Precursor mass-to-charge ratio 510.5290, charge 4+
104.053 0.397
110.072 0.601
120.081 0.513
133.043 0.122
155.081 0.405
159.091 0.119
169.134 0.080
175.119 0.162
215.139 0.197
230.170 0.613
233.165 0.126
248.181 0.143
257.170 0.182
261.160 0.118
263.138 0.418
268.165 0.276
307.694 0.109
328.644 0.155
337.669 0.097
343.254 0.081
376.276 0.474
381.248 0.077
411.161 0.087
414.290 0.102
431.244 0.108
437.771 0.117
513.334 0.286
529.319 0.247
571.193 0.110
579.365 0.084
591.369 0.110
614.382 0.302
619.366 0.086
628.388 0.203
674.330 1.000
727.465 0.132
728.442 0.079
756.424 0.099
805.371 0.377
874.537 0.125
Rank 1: TGDHC[Carbamidomethyl]LTPGIIFLTHK[TMT6plex]
Confidence: 0.99
Formula: C89[13C]4H148N23[15N]O25S | Precursor mass error: -0.2 ppm | Cleavages seen: 8 of 15 | Organism: Canis lupus | Measured neutral mass: 2038.087 Da | Stretches of unproven order: T1-H4, L6-P8, G9-I11
Interpreted peaks:
mz,ion
230.17,intact tag
110.07,imm H
120.08,imm F
376.28,y1
614.38,y3
513.33,y2
268.17,int PGI
257.17,y2++
727.47,y4
874.54,y5
133.04,imm C(cam)
437.77,y5++
571.19,b5
307.69,y3++
411.16,b4
579.37,y8++
381.25,int PGII

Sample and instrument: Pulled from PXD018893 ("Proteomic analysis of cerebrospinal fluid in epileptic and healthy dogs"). The sample was taken from Canis lupus familiaris. Sample details: material: cerebrospinal fluid. Proteolysis: trypsin. The data come from Q Exactive Plus.